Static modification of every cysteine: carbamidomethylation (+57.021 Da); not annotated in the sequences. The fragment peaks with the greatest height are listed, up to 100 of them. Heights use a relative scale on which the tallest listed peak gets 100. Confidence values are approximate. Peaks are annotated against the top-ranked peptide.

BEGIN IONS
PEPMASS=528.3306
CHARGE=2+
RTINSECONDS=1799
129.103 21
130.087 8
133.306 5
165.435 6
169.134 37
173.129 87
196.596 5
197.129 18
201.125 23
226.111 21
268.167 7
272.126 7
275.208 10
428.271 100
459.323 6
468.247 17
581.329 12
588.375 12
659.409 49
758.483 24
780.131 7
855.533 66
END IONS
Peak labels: 275.208: y2+, 459.323: y4+, 588.375: y5+, 659.409: y6+, 758.483: y7+, 855.533: y8+, 428.271: y8++, 201.125: b2+, 129.103: y1-H2O+, 130.087: y1-NH3+, 173.129: a2+, 169.134: internal VP-CO, 197.129: internal VP, 268.167: internal PVA, 272.126: internal AEA, 468.247: internal PVAEA, 581.329: internal PVAEAI
Sequence: TVPVAEAIKK
Estimated confidence: 99%
Chemical formula: C48H86N12O14 | Calculated monoisotopic mass: 1054.6386 Da | Share of listed intensity explained: 92% | Bonds covered: 6 of 9 | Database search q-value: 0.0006

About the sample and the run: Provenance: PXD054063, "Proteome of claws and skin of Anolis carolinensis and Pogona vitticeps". Organisms in this study: Anolis carolinensis and Pogona vitticeps. Enzyme: trypsin. The mass spectrometer used was Orbitrap Exploris 480, with HCD as the fragmentation method.